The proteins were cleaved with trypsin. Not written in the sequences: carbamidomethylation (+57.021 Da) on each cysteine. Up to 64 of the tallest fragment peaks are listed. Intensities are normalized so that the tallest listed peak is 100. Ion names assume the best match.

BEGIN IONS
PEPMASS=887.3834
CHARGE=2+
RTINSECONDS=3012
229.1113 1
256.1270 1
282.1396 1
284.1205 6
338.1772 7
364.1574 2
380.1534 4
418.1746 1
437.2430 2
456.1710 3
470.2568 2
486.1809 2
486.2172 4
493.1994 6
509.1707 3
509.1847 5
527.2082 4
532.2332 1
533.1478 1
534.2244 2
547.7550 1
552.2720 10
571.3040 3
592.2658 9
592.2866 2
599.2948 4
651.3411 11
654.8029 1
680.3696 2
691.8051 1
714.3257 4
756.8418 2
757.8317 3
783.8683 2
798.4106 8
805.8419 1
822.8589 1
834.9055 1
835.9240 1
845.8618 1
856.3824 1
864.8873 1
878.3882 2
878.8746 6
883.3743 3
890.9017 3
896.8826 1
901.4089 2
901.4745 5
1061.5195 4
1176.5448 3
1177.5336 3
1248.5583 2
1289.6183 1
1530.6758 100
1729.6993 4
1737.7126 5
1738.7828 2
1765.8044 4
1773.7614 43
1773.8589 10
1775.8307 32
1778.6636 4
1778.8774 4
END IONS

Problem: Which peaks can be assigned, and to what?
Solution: y2 +YR at 338.1772 | y3 +V at 437.2430 | y4 +D at 552.2720 | y5 +V at 651.3411 | y6 +F at 798.4106 | y13 at 1530.6758 | y14²⁺ +N at 822.8589 | b5 at 527.2082 | y13-H2O²⁺ at 756.8418 | b4-H2O at 380.1534 | b5-H2O at 509.1847 | parent-H2O²⁺ at 878.3882 | parent-NH3²⁺ at 878.8746 | parent at 1773.7614 | int. PGE at 284.1205 | int. PGEGD at 456.1710

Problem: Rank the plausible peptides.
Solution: ENPGEGDNYFVDVYR
Probability: 99%
Looks chimeric with: EVADAIDCPLVVEGCK, charge 2, m/z 887.92; its peaks: b5 at 486.2172 | y4 at 493.1994 | b6 at 599.2948 | b7 at 714.3257 | y8 at 901.4745 | y11 at 1289.6183